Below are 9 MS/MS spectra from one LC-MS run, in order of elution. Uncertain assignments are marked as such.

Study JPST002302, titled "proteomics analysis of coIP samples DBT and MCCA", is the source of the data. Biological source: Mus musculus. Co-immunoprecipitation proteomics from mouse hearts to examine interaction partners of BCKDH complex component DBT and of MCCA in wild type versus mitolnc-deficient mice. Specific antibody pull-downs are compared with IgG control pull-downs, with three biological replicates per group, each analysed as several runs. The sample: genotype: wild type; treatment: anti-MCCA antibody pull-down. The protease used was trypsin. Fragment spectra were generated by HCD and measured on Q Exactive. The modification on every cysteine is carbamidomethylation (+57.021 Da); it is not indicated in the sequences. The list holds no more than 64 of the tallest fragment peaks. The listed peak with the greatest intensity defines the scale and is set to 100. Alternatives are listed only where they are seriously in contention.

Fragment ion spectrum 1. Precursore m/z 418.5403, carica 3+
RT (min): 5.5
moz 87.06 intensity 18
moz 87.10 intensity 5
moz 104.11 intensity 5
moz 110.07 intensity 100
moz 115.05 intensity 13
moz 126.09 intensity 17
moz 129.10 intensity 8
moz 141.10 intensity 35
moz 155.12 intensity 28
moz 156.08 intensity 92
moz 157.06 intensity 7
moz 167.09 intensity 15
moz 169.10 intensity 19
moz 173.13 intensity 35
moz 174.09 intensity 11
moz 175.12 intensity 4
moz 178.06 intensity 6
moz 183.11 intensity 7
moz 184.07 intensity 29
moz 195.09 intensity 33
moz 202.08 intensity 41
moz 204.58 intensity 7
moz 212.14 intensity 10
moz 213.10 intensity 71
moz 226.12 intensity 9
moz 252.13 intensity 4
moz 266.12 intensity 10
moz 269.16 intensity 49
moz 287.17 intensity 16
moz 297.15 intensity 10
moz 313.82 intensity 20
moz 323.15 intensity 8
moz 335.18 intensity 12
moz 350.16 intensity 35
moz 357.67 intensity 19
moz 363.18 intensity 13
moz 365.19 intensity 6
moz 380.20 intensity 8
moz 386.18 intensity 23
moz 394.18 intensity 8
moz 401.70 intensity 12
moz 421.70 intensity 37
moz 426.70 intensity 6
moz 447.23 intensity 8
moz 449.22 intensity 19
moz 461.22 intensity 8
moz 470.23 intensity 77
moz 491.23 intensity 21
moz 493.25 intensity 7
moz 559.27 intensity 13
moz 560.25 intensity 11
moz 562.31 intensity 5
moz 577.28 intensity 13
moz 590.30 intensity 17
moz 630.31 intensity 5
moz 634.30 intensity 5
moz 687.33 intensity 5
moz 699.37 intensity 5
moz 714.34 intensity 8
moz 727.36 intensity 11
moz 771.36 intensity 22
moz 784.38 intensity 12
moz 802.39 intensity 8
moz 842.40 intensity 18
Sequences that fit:
1. GGSLPAGHQVHGH (99%)
Modified residues: none
Formula: C53H80N20O16
Monoisotopic mass: 1252.6061 Da
Mass error: -5.6 ppm
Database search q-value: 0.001
Measured neutral mass: 1252.599 Da
Identified fragments:
156.08  y1
213.10  y2
350.16  y3
449.22  y4
577.28  y5
714.34  y6
357.67  y6++
771.36  y7
386.18  y7++
842.40  y8
421.70  y8++
470.23  y9++
115.05  b2
202.08  b3
195.09  y2-H2O
560.25  y5-NH3
184.07  b3-H2O
297.15  b4-H2O
87.06  a2
174.09  a3
141.10  internal PA-CO
169.10  internal PA
226.12  internal PAG
266.12  internal HQ
323.15  internal GHQ
363.18  internal PAGH
365.19  internal HQV
394.18  internal AGHQ
491.23  internal PAGHQ
590.30  internal PAGHQV
110.07  Imm-H

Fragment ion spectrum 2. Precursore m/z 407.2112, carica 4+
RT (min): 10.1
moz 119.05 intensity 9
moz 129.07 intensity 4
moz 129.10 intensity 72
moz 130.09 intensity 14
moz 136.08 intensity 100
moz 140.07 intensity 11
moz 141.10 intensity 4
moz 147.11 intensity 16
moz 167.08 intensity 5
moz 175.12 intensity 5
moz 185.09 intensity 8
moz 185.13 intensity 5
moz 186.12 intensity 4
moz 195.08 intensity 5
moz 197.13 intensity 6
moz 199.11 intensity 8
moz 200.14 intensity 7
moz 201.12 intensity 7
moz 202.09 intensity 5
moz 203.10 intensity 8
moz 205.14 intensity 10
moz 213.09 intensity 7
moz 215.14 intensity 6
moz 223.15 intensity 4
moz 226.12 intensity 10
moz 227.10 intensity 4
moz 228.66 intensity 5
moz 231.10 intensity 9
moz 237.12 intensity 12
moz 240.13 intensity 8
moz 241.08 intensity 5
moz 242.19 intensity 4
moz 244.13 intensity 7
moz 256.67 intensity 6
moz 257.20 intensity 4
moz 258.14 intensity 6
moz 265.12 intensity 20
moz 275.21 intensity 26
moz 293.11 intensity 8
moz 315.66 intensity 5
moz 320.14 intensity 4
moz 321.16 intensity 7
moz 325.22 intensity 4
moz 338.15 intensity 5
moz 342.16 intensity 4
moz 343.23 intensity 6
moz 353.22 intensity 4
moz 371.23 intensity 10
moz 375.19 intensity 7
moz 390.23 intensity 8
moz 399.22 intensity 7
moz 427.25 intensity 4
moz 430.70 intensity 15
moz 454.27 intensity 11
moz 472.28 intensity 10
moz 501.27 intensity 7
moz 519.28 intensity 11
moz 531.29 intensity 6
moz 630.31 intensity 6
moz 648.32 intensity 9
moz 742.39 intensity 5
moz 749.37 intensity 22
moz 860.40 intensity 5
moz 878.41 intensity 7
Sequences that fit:
1. IKELTYQ(deam)TEEDKK (95%)
Modified residues: deamidation on Q7
Formula: C71H116N16O27
Monoisotopic mass: 1624.8196 Da
Mass error: -2.4 ppm
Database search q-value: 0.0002
Measured neutral mass: 1624.816 Da
Identified fragments:
147.11  y1
275.21  y2
390.23  y3
519.28  y4
648.32  y5
749.37  y6
375.19  y6++
878.41  y7
242.19  b2
371.23  b3
129.10  y1-H2O
130.09  y1-NH3
257.20  y2-H2O
501.27  y4-H2O
630.31  y5-H2O
315.66  y5-H2O++
860.40  y7-H2O
430.70  y7-H2O++
353.22  b3-H2O
343.23  a3
197.13  internal LT-H2O
203.10  internal Q(deam)T-CO
213.09  internal Q(deam)T-H2O
215.14  internal LT
231.10  internal Q(deam)T
237.12  internal TY-CO
240.13  internal KE-H2O
244.13  internal DK
258.14  internal KE
265.12  internal TY
293.11  internal YQ(deam)
472.28  internal KELT
136.08  Imm-Y

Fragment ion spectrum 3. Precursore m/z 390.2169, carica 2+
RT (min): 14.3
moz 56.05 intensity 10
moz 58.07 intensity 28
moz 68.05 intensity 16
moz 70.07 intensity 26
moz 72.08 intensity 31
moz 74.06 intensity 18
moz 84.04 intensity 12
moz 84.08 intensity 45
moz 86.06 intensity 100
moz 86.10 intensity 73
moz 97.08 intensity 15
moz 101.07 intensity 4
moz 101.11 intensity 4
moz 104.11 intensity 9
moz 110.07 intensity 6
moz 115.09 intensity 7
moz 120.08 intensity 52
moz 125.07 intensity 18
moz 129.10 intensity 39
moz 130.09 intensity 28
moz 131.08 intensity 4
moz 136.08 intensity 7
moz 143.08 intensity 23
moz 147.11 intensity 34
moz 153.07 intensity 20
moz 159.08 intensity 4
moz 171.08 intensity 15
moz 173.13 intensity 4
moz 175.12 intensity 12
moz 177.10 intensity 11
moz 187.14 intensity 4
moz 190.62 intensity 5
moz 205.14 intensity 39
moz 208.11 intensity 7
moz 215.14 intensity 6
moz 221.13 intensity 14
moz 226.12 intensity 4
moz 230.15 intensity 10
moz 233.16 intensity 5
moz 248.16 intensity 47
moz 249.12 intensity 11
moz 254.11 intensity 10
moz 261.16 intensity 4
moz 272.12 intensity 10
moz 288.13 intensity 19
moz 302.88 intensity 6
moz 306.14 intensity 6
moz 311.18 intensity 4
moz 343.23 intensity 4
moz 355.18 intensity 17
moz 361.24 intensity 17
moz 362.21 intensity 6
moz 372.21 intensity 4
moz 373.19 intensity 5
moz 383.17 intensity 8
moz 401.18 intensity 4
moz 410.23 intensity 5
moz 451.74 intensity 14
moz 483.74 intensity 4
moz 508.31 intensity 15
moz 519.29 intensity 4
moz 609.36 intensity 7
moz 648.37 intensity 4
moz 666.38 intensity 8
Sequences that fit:
1. (ac)-AGTFLTK (85%)
Modified residues: acetylation on the N-terminus
Formula: C36H58N8O11
Monoisotopic mass: 778.4225 Da
Mass error: -4.2 ppm
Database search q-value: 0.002
Measured neutral mass: 778.419 Da
Identified fragments:
147.11  y1
248.16  y2
361.24  y3
508.31  y4
609.36  y5
666.38  y6
171.08  b2
272.12  b3
129.10  y1-H2O
130.09  y1-NH3
230.15  y2-H2O
343.23  y3-H2O
648.37  y6-H2O
153.07  b2-H2O
254.11  b3-H2O
401.18  b4-H2O
86.06  a1
143.08  a2
131.08  internal GT-CO
159.08  internal GT
187.14  internal LT-CO
215.14  internal LT
221.13  internal TF-CO
233.16  internal FL-CO
249.12  internal TF
261.16  internal FL
288.13  internal GTF-H2O
306.14  internal GTF
362.21  internal TFL
74.06  Imm-T
84.08  Imm-K-NH3
86.10  Imm-L/I
101.11  Imm-K
120.08  Imm-F

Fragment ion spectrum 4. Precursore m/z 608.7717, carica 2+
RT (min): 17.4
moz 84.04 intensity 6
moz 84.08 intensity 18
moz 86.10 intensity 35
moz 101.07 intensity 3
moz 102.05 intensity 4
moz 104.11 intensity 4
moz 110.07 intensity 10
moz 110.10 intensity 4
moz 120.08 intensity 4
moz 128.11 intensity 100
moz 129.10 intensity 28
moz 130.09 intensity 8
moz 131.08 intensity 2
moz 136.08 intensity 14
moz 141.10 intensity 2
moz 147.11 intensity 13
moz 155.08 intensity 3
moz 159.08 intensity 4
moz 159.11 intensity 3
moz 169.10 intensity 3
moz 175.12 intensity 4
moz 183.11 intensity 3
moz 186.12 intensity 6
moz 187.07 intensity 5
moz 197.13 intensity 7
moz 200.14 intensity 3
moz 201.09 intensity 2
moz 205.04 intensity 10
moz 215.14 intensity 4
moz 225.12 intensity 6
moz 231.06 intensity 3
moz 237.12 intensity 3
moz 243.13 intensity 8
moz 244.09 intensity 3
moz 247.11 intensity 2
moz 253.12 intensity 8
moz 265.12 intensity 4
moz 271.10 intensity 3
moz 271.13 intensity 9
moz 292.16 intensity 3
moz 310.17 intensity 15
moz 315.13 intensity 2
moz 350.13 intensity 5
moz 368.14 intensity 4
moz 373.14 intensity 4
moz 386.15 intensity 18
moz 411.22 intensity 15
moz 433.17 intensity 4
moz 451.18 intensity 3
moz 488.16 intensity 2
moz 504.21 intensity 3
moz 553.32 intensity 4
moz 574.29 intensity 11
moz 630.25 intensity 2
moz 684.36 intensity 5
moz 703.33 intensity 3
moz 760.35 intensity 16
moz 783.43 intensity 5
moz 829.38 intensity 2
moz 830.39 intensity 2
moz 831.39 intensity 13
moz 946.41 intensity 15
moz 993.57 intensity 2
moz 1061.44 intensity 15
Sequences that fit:
1. (ac)-LDDAGEYTYK (85%)
Modified residues: acetylation on the N-terminus
Formula: C54H77N11O21
Monoisotopic mass: 1215.5295 Da
Mass error: -0.6 ppm
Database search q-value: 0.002
Measured neutral mass: 1215.529 Da
Identified fragments:
147.11  y1
310.17  y2
411.22  y3
574.29  y4
703.33  y5
760.35  y6
831.39  y7
946.41  y8
1061.44  y9
271.13  b2
386.15  b3
129.10  y1-H2O
130.09  y1-NH3
292.16  y2-H2O
253.12  b2-H2O
368.14  b3-H2O
128.11  a1
243.13  a2
159.08  internal DA-CO
187.07  internal DA
231.06  internal DD
237.12  internal YT-CO
244.09  internal DAG
247.11  internal YT-H2O
265.12  internal YT
350.13  internal GEY
373.14  internal DAGE
451.18  internal GEYT
84.04  Imm-E-H2O
84.08  Imm-K-NH3
86.10  Imm-L/I
102.05  Imm-E
136.08  Imm-Y

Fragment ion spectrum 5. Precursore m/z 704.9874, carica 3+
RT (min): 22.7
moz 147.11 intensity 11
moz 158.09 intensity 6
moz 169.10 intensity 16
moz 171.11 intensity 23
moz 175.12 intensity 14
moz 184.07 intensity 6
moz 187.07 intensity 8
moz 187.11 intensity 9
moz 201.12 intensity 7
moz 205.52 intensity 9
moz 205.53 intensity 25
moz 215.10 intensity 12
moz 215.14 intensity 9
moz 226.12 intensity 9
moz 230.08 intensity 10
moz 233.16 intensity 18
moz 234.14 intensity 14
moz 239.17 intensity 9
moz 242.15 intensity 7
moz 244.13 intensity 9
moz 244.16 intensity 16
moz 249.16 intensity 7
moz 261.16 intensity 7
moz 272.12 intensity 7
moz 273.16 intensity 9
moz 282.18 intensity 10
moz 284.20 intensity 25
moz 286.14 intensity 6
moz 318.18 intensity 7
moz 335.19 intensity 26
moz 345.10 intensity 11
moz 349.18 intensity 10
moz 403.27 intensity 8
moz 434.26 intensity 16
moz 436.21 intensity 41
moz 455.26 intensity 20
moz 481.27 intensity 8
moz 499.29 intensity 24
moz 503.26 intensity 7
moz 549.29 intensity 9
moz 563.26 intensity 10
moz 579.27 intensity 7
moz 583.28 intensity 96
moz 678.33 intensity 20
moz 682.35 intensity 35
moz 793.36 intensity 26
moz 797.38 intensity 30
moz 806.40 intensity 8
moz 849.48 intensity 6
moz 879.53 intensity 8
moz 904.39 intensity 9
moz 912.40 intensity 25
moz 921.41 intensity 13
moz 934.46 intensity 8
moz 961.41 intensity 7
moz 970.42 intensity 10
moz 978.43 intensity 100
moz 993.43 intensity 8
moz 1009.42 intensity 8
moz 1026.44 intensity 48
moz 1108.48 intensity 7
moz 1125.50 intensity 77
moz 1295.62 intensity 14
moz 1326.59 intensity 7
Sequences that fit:
1. N(deam)GVGNSSGLGGSVNDDVFSSSR (95%)
Modified residues: deamidation on N1
Formula: C84H133N27O37
Monoisotopic mass: 2111.9356 Da
Mass error: +2.3 ppm
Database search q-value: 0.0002
Measured neutral mass: 2111.940 Da
Identified fragments:
175.12  y1
349.18  y3
436.21  y4
583.28  y5
682.35  y6
797.38  y7
912.40  y8
1026.44  y9
1125.50  y10
563.26  y10++
1326.59  y13
921.41  y19++
272.12  b3
158.09  y1-NH3
1009.42  y9-NH3
1108.48  y10-NH3
970.42  b12-H2O
244.13  a3
169.10  internal SV-H2O
171.11  internal GL
187.11  internal SV
215.10  internal DV
230.08  internal ND
345.10  internal NDD

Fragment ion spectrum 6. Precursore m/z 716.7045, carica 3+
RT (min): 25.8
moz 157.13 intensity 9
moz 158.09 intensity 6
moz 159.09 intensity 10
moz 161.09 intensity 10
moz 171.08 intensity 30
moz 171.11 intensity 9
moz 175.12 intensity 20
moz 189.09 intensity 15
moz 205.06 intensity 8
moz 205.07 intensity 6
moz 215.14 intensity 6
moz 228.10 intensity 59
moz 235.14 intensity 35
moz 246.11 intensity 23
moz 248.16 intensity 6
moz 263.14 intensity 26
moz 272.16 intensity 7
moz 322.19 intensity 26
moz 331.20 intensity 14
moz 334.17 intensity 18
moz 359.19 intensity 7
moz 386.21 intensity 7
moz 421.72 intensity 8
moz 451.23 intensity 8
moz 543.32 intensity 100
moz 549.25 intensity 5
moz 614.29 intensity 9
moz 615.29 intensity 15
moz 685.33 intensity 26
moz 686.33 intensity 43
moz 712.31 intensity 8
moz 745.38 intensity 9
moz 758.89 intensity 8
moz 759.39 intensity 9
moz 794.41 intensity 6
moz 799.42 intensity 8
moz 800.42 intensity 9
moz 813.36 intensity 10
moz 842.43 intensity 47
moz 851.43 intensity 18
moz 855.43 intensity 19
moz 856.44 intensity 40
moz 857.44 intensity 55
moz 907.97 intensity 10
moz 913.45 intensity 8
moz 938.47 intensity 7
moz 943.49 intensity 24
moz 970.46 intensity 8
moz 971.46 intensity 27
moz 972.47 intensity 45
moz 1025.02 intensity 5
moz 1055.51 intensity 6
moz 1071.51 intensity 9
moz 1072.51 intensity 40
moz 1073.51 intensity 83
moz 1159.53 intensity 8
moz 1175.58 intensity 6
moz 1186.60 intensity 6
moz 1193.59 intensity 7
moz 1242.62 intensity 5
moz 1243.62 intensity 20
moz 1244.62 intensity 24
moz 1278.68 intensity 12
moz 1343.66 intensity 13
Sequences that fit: no confident match
Measured neutral mass: 2147.092 Da

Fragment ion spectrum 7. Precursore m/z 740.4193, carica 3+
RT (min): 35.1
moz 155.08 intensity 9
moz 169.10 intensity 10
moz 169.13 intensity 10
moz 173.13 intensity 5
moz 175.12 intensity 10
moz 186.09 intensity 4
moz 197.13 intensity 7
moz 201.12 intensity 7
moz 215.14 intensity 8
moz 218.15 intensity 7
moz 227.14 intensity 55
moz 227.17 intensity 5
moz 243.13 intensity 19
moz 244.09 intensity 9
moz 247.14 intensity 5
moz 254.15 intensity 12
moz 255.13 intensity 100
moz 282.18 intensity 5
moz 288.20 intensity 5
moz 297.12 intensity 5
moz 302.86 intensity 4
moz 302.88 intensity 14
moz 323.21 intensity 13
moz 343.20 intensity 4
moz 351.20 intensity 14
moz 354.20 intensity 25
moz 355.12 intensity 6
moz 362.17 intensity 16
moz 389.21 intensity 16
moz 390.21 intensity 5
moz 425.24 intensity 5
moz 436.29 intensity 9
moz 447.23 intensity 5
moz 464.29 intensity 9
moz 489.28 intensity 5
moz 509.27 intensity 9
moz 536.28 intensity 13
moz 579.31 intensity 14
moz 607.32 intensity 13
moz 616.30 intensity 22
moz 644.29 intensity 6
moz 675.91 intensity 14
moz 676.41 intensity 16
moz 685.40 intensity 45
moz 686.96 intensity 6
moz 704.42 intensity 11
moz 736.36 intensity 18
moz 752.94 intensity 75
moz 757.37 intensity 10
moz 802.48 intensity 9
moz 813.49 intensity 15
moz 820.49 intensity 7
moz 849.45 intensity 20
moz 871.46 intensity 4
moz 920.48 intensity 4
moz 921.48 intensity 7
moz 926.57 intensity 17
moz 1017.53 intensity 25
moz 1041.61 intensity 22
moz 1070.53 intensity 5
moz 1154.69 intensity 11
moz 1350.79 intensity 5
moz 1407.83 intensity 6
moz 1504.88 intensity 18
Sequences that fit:
1. (+26)-VEVFDVPGPVLDLKPVVTNR (85%)
Modified residues: an acetaldehyde adduct on the N-terminus
Monoisotopic mass: 2218.2362 Da
Mass error: -0.0 ppm
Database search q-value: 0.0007
Measured neutral mass: 2218.236 Da
Identified fragments:
175.12  y1
390.21  y3
489.28  y4
685.40  y6
343.20  y6++
813.49  y7
926.57  y8
1041.61  y9
1154.69  y10
1350.79  y12
675.91  y12++
1407.83  y13
704.42  y13++
1504.88  y14
752.94  y14++
802.48  y15++
255.13  b2
354.20  b3
616.30  b5
227.14  a2
155.08  internal PG
169.13  internal VP-CO
173.13  internal VT-CO
197.13  internal VP
201.12  internal VT
247.14  internal VF
254.15  internal VPG
351.20  internal VPGP
362.17  internal VFD
425.24  internal PVLD
464.29  internal PGPVL
579.31  internal PGPVLD
676.41  y12++ 13C

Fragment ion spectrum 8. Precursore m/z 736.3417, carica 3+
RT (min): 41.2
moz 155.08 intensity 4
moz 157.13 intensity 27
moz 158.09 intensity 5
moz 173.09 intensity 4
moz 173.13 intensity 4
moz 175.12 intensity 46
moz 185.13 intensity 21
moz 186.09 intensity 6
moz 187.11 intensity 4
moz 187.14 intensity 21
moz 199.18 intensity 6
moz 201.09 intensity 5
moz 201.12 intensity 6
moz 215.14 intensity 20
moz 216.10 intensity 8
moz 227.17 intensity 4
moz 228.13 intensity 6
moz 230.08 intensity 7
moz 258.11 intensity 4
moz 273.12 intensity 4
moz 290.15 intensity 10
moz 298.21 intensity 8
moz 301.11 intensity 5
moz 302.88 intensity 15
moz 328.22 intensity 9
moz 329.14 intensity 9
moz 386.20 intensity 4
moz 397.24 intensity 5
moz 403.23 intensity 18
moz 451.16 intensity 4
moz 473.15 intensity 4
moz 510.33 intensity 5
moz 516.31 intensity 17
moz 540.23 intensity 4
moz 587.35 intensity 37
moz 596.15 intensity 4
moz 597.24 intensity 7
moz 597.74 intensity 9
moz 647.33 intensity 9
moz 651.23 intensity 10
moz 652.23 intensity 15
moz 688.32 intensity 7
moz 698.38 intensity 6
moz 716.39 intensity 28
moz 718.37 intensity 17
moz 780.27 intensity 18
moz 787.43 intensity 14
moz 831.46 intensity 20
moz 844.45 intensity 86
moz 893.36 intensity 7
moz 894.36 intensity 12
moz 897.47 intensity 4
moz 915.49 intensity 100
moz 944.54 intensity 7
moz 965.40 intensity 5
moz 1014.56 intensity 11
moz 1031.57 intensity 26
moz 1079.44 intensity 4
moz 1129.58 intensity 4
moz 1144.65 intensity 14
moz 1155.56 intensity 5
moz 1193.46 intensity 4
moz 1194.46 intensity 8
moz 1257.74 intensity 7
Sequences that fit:
1. ALINADELANDVAGAEALLDR plus an iron(III) ion in place of three protons (+52.911 Da), site not determined (90%)
Measured neutral mass: 2206.003 Da
Identified fragments:
175.12  y1
290.15  y2
403.23  y3
516.31  y4
587.35  y5
716.39  y6
787.43  y7
844.45  y8
915.49  y9
1014.56  y10
1129.58  y11
185.13  b2
298.21  b3
651.23  b6
780.27  b7
893.36  b8
1193.46  b11
158.09  y1-NH3
273.12  y2-NH3
386.20  y3-NH3
698.38  y6-H2O
897.47  y9-H2O
157.13  a2
173.09  internal AE-CO
186.09  internal NA
199.18  internal LI-CO
201.09  internal AE
227.17  internal LI
228.13  internal IN
230.08  internal ND
258.11  internal GAE
301.11  internal AND
329.14  internal NDV

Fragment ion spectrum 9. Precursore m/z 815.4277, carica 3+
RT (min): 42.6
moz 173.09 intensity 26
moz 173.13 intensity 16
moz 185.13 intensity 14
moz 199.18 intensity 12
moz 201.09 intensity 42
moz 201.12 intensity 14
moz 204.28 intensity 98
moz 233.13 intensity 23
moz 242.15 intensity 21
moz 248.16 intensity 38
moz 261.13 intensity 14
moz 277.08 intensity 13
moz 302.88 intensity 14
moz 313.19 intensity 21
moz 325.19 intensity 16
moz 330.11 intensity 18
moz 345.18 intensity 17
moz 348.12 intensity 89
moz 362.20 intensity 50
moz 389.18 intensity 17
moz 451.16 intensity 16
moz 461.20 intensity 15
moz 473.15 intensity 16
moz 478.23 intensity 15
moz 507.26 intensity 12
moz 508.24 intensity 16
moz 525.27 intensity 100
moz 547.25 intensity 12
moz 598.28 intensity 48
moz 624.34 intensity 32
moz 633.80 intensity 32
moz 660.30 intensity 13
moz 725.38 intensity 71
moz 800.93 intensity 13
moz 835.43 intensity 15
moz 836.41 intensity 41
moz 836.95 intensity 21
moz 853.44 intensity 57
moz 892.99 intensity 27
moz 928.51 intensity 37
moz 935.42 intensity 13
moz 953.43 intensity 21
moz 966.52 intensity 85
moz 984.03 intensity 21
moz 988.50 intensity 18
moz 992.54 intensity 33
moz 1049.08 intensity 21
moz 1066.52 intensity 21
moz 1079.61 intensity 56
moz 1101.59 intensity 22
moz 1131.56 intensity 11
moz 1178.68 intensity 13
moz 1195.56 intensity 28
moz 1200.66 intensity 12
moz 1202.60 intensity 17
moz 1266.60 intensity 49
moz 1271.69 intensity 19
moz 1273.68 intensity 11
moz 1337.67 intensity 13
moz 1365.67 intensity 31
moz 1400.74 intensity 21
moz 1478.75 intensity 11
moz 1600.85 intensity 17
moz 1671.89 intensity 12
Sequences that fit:
1. AEM(ox)LQALASLEAVLLQTVYNTK + a sodium ion in place of a proton (+21.982 Da) (site open) (90%)
Measured neutral mass: 2443.261 Da
Identified fragments:
248.16  y2
362.20  y3
525.27  y4
624.34  y5
725.38  y6
853.44  y7
966.52  y8
1079.61  y9
1178.68  y10
1400.74  y12
1600.85  y14
800.93  y14++
1671.89  y15
892.99  y16++
928.51  y17++
992.54  y18++
1049.08  y19++
201.09  b2
348.12  b3
461.20  b4
660.30  b6
1195.56  b11
1266.60  b12
1365.67  b13
1478.75  b14
345.18  y3-NH3
507.26  y4-H2O
508.24  y4-NH3
835.43  y7-H2O
836.41  y7-NH3
984.03  y18-NH3++
330.11  b3-H2O
1131.56  b11-CH4SO
1202.60  b12-CH4SO
173.09  a2
1337.67  a13
173.13  internal SL-CO
185.13  internal AL
201.12  internal SL
233.13  internal M(ox)L-CO
242.15  internal LQ
261.13  internal M(ox)L
277.08  internal EM(ox)
313.19  internal LQA
389.18  internal M(ox)LQ
478.23  internal TVYN